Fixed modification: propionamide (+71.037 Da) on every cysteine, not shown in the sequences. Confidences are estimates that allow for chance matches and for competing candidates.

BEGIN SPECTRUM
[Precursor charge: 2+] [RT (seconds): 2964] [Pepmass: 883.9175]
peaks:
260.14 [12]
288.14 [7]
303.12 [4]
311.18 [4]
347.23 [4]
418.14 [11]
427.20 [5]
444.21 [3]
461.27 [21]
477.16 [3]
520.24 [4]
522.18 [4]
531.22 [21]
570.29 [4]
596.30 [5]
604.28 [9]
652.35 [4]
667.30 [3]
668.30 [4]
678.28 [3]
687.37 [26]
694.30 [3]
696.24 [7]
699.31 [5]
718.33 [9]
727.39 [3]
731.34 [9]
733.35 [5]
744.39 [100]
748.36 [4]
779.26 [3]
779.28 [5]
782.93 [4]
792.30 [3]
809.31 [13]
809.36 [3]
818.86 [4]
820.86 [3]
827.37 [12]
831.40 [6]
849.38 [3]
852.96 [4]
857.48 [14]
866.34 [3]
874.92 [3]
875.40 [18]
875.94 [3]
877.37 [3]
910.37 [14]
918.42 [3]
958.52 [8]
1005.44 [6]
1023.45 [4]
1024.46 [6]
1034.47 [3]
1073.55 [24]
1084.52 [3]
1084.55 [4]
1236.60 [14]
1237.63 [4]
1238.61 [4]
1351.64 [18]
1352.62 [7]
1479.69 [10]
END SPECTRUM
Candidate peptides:
1. LCQDYDTIGPEGGSLK, 99%
Theoretical neutral mass: 1765.8193 Da
Intensity explained: 69%
Backbone bonds with an ion: 11 of 15
Taxon: Homo sapiens
Observed mass: 1765.820 Da
Matched peaks:
y3	347.23
y5	461.27
y7	687.37
y8	744.39
y9	857.48
y10	958.52
y11	1073.55
y12	1236.60
y13	1351.64
y14	1479.69
y15++	827.37
b2	288.14
b4	531.22
b5	694.30
b6	809.31
b7	910.37
b8	1023.45
y14-H2O++	731.34
y15-NH3++	818.86
b8-H2O	1005.44
a2	260.14
p-H2O++	874.92
p-NH3++	875.40
CQD internal	418.14

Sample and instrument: The sample analysed here came from Homo sapiens. Recorded for this sample: material: cerebral cortex; clinical group: Alzheimer disease; extract: sarkosyl-insoluble fraction. Protein cleavage by trypsin. Instrument for these spectra: timsTOF Pro.